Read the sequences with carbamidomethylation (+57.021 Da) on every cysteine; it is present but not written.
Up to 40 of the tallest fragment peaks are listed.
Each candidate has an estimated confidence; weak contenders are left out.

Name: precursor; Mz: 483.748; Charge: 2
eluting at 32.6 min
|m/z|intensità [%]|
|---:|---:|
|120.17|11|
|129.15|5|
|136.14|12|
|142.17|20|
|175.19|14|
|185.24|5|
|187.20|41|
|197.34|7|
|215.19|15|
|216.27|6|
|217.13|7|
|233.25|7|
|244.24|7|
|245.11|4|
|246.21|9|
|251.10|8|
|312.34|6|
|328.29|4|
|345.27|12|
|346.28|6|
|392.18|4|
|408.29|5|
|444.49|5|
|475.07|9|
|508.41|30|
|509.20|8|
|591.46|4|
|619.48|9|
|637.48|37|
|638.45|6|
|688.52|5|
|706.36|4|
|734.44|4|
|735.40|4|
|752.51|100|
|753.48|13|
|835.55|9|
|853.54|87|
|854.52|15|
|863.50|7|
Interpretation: ITDEYVAR - confident
Theoretical neutral mass: 965.4818 Da
Share of listed intensity explained: 77%
Bond coverage: 7 of 7
Protein: Ribosome-recycling factor (frr, Q9RU82)
Residues: 162-169
Precursor neutral mass: 965.481 Da
Residues the ladder does not order: none
Peaks accounted for:
752.51  y6
853.54  y7
187.20  a2
637.48  y5
508.41  y4
215.19  b2
854.52  y7 13C
175.19  y1
753.48  y6 13C
136.14  imm(Y)
345.27  y3
475.07  p-H2O^2
246.21  y2
835.55  y7-H2O
619.48  y5-H2O
197.34  b2-H2O
638.45  y5 13C
312.34  b3-H2O
328.29  y3-NH3
734.44  y6-H2O

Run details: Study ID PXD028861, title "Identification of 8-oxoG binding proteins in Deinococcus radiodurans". The sample was taken from Deinococcus radiodurans R1 = ATCC 13939 = DSM 20539. Experimental condition: strain: R1 (ATCC 13939); material: whole-cell lysate; genotype: wild type; treatment: 8-oxoG-modified RNA bait; medium: TGY; time: harvested at OD600 0.8; extract: RNA affinity pull-down eluate. The enzyme used for digestion was trypsin. Fragmentation = HCD. Fragment tolerance: 0.5 m/z.